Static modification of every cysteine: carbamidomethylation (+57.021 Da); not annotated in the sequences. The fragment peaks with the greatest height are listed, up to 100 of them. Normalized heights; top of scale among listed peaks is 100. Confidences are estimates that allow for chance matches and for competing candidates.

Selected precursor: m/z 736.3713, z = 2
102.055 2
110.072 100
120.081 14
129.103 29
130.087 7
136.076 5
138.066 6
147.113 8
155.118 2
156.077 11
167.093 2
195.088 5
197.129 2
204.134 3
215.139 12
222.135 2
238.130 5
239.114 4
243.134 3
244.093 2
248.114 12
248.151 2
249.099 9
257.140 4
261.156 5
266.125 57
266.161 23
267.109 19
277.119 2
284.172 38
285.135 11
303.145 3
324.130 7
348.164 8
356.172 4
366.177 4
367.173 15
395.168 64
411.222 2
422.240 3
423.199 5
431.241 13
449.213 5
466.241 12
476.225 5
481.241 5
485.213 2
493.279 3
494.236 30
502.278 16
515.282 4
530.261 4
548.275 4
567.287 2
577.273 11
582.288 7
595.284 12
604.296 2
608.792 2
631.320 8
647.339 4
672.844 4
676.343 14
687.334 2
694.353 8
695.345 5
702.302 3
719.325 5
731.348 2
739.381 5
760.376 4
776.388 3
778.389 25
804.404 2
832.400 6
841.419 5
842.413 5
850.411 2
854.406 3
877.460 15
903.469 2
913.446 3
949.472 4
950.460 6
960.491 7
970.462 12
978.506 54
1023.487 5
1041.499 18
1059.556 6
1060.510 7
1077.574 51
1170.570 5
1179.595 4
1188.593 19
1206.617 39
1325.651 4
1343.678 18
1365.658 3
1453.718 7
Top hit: AGHEVTVFEAFHK
Probability correct: 99%
Modified residues: none; Formula: C68H98N18O19; Theoretical neutral mass: 1470.7256 Da; Bond coverage: 11 of 12; Neutral mass: 1470.728 Da
Identified fragments:
  110.072 imm(H)
  395.168 b4
  266.125 b3
  978.506 y8
  1077.574 y9
  1206.617 y10
  284.172 y2
  494.236 b5
  129.103 y1-H2O
  778.389 y6
  266.161 y2-H2O
  267.109 internal HE
  1041.499 b10
  1343.678 y11
  502.278 y4
  367.173 a4
  877.460 y7
  676.343 b7-H2O
  120.081 imm(F)
  431.241 y3
  970.462 b9
  248.114 b3-H2O
  595.284 b6
  466.241 a5
  577.273 b6-H2O
  285.135 internal FH
  249.099 internal HE-H2O
  631.320 y5
  694.353 b7
  147.113 y1
  348.164 internal HEV-H2O
  960.491 y8-H2O
  130.087 y1-NH3
  324.130 internal GHE
  1059.556 y9-H2O
  238.130 a3
  476.225 b5-H2O
  1170.570 b11-H2O
  195.088 internal GH
  1023.487 b10-H2O
  481.241 y8-NH3++
  423.199 internal GHEV
  841.419 b8
  239.114 internal HE-CO
  257.140 internal FH-CO
  760.376 y6-H2O
  366.177 internal HEV
  356.172 internal AFH
  277.119 internal FE
  102.055 imm(E)
  567.287 a6
  485.213 internal EAFH
  167.093 internal GH-CO

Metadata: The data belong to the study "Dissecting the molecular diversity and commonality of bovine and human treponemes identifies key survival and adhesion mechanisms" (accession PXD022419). Digestion protease: trypsin. Measured on Q Exactive.